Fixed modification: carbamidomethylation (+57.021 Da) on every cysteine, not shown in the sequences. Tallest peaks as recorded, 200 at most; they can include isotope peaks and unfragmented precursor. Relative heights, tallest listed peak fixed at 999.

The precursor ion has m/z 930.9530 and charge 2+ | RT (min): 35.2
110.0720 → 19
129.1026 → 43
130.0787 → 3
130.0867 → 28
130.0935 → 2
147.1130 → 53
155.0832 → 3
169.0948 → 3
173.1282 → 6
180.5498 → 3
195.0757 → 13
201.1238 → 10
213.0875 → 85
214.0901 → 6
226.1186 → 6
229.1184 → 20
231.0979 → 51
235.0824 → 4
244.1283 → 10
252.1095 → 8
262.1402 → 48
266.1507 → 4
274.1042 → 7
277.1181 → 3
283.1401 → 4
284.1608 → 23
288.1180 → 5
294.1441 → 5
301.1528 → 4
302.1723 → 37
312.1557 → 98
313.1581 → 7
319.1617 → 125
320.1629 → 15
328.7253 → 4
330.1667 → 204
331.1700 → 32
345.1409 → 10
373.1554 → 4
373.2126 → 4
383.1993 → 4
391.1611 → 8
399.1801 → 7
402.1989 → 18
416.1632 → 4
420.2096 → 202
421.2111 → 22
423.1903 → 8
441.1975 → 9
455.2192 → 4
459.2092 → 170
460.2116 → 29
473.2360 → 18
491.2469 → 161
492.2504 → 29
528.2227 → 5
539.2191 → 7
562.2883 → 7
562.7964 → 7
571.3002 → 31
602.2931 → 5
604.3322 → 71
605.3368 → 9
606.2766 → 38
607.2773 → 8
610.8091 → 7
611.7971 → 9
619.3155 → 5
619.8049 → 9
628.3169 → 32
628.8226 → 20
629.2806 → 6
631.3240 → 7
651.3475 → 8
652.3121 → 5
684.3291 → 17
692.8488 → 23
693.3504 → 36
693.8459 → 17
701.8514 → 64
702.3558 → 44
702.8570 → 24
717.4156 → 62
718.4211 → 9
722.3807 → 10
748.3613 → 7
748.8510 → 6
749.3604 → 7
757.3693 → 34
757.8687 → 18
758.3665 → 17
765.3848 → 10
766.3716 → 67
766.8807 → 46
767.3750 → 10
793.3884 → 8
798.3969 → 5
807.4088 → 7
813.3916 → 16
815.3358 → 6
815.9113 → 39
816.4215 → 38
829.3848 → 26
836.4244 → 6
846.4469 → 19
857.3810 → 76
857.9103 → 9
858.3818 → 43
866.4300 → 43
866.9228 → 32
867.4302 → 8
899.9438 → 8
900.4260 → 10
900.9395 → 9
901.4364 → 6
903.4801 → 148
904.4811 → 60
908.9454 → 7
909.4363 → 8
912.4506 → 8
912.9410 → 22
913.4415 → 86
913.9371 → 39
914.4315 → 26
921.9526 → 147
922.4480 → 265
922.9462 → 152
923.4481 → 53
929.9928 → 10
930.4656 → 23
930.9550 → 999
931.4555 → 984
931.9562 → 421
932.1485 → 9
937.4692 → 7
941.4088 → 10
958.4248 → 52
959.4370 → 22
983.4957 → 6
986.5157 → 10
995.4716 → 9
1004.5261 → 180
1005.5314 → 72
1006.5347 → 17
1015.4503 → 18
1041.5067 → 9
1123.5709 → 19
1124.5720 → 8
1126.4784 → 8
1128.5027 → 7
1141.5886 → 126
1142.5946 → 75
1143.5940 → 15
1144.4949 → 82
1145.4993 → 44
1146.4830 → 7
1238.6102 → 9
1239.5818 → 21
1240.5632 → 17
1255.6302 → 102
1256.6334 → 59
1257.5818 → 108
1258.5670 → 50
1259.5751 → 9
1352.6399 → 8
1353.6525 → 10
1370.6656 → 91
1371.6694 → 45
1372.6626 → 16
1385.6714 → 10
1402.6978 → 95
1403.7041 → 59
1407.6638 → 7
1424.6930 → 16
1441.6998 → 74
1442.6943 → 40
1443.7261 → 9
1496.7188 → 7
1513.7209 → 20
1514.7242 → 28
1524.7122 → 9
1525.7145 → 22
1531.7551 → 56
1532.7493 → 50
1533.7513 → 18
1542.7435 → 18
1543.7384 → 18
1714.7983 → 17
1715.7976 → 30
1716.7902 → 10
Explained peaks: imm H 110.07, y_1-H2O 129.10, y_1-NH3 130.09, y_1 147.11, int TV-CO 173.13, int TV 201.12, b_2-H2O 213.09, b_2-H2O M+1 214.09, int VE 229.12, b_2 231.10, y_2-H2O 244.13, int NH 252.11, y_2 262.14, int TGD 274.10, int EF 277.12, int TGE 288.12, y_3-H2O 301.15, a_3 302.17, b_3-H2O 312.16, b_3-H2O M+1 313.16, y_3 319.16, y_3 M+1 320.16, b_3 330.17, b_3 M+1 331.17, int ATGD 345.14, int EFN 391.16, int FNH 399.18, y_4-H2O 402.20, y_4 420.21, y_4 M+1 421.21, b_4-H2O 441.20, b_4 459.21, b_4 M+1 460.21, y_5-H2O 473.24, y_5 491.25, y_5 M+1 492.25, int EFNH 528.22, y_11-H2O 2+ 562.29, y_11 2+ 571.30, y_6 604.33, y_6 M+1 605.34, b_5 606.28, b_5 M+1 607.28, y_12-H2O 2+ 619.32, y_12-NH3 2+ 619.80, y_12 2+ 628.32, y_12 2+ M+1 628.82, y_13-H2O 2+ 692.85, y_13-H2O 2+ M+1 693.35, y_13-H2O 2+ M+2 693.85, y_13 2+ 701.85, y_13 2+ M+1 702.36, y_13 2+ M+2 702.86, y_7 717.42, y_7 M+1 718.42, y_14-H2O 2+ 757.37, y_14-H2O 2+ M+1 757.87, y_14-H2O 2+ M+2 758.37, y_14 2+ 766.37, y_15 2+ 815.91, a_7 829.38, b_7 857.38, b_16 2+ 857.91, b_7 M+1 858.38, y_16 2+ 866.43, y_9 903.48, y_9 M+1 904.48, prec-H2O 2+ 921.95, prec-NH3 2+ 922.45, prec-NH3 2+ M+1 922.95, prec-NH3 2+ M+2 923.45, prec 2+ 930.96, prec 2+ M+1 931.46, prec 2+ M+2 931.96, b_8-NH3 941.41, b_8 958.42, y_10-H2O 986.52, y_10 1004.53, y_10 M+1 1005.53, y_10 M+2 1006.53, b_9 1015.45, y_11-H2O 1123.57, y_11-H2O M+1 1124.57, b_10-H2O 1126.48, y_11 1141.59, y_11 M+1 1142.59, y_11 M+2 1143.59, b_10 1144.49, b_10 M+1 1145.50, y_12-NH3 1238.61, b_11-NH3 1240.56, y_12 1255.63, y_12 M+1 1256.63, b_11 1257.58, b_12-H2O 1352.64, b_12-H2O M+1 1353.65, b_12 1370.67, b_12 M+1 1371.67, b_12 M+2 1372.66, y_13-NH3 1385.67, y_13 1402.70, y_13 M+1 1403.70, b_13 1441.70, b_13 M+1 1442.69, y_14-H2O 1513.72, y_14-NH3 1514.72, b_14-NH3 1525.71, y_14 1531.76, y_14 M+1 1532.75, y_14 M+2 1533.75, b_14 1542.74, b_14 M+1 1543.74, b_16 1714.80, b_16 M+1 1715.80, b_16 M+2 1716.79
Peptide: (ac)-STVEFNHTGELLATGDK, probability 0.99
Modified residues: acetylation on the N-terminus; Calculated monoisotopic mass: 1859.8901 Da; Explained intensity: 89%; Cleavages seen: 16 of 16; Residues the ladder does not order: none

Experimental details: The biological material was derived from Homo sapiens. The fragments were produced by HCD.